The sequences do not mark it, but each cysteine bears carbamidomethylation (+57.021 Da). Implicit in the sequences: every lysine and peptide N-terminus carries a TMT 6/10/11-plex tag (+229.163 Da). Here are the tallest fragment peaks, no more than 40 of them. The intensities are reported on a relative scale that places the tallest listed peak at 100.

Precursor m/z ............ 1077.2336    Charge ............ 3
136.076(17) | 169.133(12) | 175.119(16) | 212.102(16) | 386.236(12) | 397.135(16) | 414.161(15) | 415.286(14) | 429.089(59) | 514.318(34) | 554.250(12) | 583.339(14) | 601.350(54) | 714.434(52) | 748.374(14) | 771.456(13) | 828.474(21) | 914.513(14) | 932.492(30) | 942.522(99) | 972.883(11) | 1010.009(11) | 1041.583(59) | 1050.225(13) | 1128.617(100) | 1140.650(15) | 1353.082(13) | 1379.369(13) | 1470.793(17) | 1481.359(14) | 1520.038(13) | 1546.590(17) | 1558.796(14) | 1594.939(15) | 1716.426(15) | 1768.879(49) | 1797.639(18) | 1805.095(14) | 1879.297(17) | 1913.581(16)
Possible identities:
1. NVASLGGNVVSAYPNSDLNPVLAAGSCVVR, probability 90%
Modified residues: only the fixed ones
Elemental formula: C136[13C]4H230N39[15N]O45S
Calculated monoisotopic mass: 3228.6764 Da
Explained intensity: 64%
Backbone bonds with an ion: 13 of 29
Peak labels:
136.076 immonium Y
175.119 y1
212.102 internal PN
414.161 internal PNSD
415.286 a2
514.318 b3
583.339 b4-H2O
601.350 b4
714.434 b5
748.374 y7
771.456 b6
828.474 b7
932.492 y9
942.522 b8
1041.583 b9
1128.617 y11
1140.650 b10
1768.879 y17

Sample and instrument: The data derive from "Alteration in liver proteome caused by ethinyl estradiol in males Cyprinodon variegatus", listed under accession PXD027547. The sample originates from Cyprinodon variegatus. Sample conditions: run type: fraction series; material: liver; sex: male; TMT mix: 5 ethinyl estradiol 100 ng/L pools and 5 solvent control (DMSO) pools; time: 7 days exposure. Proteins were cut into peptides with trypsin. Instrument for these spectra: LTQ Orbitrap Elite.